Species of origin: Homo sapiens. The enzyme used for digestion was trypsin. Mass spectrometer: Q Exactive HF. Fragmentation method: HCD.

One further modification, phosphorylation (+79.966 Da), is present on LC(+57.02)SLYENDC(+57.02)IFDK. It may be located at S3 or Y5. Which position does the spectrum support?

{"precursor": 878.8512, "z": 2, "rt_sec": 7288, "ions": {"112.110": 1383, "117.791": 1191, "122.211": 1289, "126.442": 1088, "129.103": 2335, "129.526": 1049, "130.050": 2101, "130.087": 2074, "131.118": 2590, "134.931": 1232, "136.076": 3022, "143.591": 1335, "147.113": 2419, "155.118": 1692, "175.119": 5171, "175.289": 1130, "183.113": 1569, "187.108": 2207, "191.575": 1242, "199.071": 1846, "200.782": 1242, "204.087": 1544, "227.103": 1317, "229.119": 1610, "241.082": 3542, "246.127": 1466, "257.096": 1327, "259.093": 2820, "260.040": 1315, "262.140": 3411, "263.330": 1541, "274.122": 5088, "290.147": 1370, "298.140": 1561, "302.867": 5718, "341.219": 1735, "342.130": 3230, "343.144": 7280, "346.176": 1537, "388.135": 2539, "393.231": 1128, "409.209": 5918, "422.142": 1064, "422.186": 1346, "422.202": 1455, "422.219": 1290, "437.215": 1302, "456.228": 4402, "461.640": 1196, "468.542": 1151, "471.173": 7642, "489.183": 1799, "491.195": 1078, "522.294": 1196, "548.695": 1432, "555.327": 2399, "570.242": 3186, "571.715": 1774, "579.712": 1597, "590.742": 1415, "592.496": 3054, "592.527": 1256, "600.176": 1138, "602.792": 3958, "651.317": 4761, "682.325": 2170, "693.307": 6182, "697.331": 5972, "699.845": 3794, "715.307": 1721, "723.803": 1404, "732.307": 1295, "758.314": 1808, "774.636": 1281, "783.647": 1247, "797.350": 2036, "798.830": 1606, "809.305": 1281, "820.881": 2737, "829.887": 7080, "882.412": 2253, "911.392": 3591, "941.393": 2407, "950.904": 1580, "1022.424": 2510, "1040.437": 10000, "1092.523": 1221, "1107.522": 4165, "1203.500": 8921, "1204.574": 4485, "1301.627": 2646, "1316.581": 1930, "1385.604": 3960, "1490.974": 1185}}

Checked against y9 at 1203.500 and y10 at 1316.581: S3 fits, no fit for Y5. Localized to S3: LC(+57.02)S(+79.97)LYENDC(+57.02)IFDK.

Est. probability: 0.99
Matched peaks:
  129.103 y1-H2O
  130.087 y1-NH3
  136.076 imm(Y)
  147.113 y1
  246.127 a2
  262.140 y2
  274.122 b2
  343.144 b3-H3PO4
  409.209 y3
  456.228 b4-H3PO4
  522.294 y4
  682.325 y5
  693.307 y11-H3PO4²⁺
  797.350 y6
  911.392 y7
  1022.424 y8-H2O
  1040.437 y8
  1203.500 y9
  1316.581 y10
  1385.604 y11-H3PO4